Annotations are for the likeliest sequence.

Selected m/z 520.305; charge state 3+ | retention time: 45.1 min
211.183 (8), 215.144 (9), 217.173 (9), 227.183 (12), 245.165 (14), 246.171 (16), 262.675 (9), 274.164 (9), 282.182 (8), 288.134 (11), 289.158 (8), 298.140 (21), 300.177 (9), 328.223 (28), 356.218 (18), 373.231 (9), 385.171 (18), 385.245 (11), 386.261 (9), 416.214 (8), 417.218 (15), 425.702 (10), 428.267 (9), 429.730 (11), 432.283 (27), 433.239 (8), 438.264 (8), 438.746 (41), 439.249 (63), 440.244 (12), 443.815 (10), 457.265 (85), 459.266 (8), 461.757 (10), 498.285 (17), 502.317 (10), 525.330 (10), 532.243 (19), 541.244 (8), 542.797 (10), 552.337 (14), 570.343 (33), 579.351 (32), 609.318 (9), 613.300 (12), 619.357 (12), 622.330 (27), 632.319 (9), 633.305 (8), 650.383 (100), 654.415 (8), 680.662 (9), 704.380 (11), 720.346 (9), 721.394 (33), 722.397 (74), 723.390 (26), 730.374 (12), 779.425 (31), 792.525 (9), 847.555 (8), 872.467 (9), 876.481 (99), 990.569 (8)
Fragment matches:
432.283	y4
579.351	y5
650.383	y6
779.425	y7
876.481	y8
438.746	y8^2
328.223	b3
457.265	b4
570.343	b5
439.249	b4-H2O
552.337	b5-H2O
298.140	int PEA
356.218	int LLE
532.243	int PEAFS
First choice: TLLEILPEAFSVVK (99%)
Molecular formula: C74H123N15O21
Monoisotopic mass: 1557.9018 Da
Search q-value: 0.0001
Protein: Protein translocase subunit SecA (secA, A0A444W406)
Protein positions: 104-117
Precursor neutral mass: 1557.893 Da
Stretches of unproven order: T1-L3, S11-K14

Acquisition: In terms of species, the sample is from Flavobacterium sp. F52. Sample conditions: material: whole cells; medium: minimal A medium with glucose. Digested with trypsin. The data come from Orbitrap Fusion.